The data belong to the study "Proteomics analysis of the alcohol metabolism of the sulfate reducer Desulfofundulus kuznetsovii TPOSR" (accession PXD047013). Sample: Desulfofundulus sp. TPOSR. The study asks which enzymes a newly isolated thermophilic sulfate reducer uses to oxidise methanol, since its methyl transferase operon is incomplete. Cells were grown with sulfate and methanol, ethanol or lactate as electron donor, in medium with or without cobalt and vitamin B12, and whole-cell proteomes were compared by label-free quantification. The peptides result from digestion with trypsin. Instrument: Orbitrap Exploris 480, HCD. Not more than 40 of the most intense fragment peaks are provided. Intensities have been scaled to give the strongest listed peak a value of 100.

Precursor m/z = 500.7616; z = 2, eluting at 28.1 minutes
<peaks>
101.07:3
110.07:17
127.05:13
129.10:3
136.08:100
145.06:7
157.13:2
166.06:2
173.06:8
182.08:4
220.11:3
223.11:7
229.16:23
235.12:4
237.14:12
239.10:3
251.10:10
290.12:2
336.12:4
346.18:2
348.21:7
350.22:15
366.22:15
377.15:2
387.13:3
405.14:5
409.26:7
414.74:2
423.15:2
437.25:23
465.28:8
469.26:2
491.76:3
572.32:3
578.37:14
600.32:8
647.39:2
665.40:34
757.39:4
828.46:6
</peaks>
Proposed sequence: GDYSLVHPL (99%)
Formula: C46H69N11O14
Precursor mass error: +6.1 ppm
Matched intensity: 83%
Bond coverage: 6 of 8
Source protein: Aspartate ammonia-lyase (SAMN02745219_01262, A0A1M6ENG9)
Residues the ladder does not order: G1-D2, P8-L9
Marked peaks: y(2) = 229.16, y(3) = 366.22, y(4) = 465.28, y(5) = 578.37, y(6) = 665.40, y(7) = 828.46, y(7) 2+ = 414.74, b(2) = 173.06, b(3) = 336.12, b(4) = 423.15, y(3)-H2O = 348.21, y(6)-H2O = 647.39, b(4)-H2O = 405.14, a(2) = 145.06, p-H2O 2+ = 491.76, YS-CO internal = 223.11, HP internal = 235.12, VH internal = 237.14, YS internal = 251.10, LVH internal = 350.22, SLVH internal = 437.25, Imm-H = 110.07, Imm-Y = 136.08